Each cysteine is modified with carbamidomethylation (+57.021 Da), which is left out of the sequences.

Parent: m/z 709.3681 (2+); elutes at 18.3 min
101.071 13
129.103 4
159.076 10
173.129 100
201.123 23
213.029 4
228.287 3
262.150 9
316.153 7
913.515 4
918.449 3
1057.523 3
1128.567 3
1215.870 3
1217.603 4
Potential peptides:
  TVDALREKQESAA (65%)
  TVDALREKQDTAA (15%)
Another sequence also explains some of the peaks.
Precursor neutral mass: 1416.722 Da
Ion assignments under the best match: 101.071 is imm. Q, 159.076 is internal-SA, 173.129 is a2, 201.123 is b2, 316.153 is b3, 913.515 is b8, 918.449 is y8, 1217.603 is y11

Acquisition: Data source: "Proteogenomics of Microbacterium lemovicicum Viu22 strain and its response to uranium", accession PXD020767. Material from Microbacterium sp. LEw-1055 was analysed. Sample details: strain: Viu22. enzyme=trypsin. Recorded on Q Exactive HF.